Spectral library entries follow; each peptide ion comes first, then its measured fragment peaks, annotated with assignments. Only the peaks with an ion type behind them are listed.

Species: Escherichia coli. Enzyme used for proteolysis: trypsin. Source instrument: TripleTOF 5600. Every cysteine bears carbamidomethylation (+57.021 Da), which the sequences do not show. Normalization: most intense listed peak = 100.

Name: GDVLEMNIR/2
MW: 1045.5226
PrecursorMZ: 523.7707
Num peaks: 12
175.121 6 y1
243.136 9 internal LE
272.122 37 b3
385.203 15 b4
402.251 7 y3
486.253 7 y8-H2O^2
496.249 5 b5-H2O
533.283 62 y4
644.323 18 y5-H2O
645.311 4 y5-NH3
662.335 90 y5
775.418 100 y6
Estimated confidence: 99%

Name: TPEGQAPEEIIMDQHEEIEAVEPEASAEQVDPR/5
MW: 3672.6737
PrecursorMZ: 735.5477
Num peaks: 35
175.122 5 y1
199.108 8 b2
227.104 18 internal PE
254.163 4 y2-H2O
272.169 100 y2
284.124 4 internal PEG
298.142 13 internal APE
367.156 9 b4-H2O
385.175 6 b4
387.206 5 y3
469.233 4 y4-NH3
483.219 4 internal PEGQA
495.222 3 b5-H2O
496.197 5 b5-NH3
513.230 6 b5
566.264 9 b6-H2O
567.232 4 b6-NH3
584.271 13 b6
597.300 3 y5-NH3
614.323 9 y5
726.347 4 y6-NH3
743.369 3 y6
797.380 3 y7-NH3
814.405 8 y7
883.438 3 y8-H2O
901.440 9 y8
939.422 23 b9
972.466 7 y9
1024.487 7 b18^2
1052.496 5 b10
1084.478 4 y10-NH3
1116.014 4 b20-NH3^2
1124.521 10 b20^2
1198.569 9 y11
1351.615 7 b24^2
Estimated confidence: 99%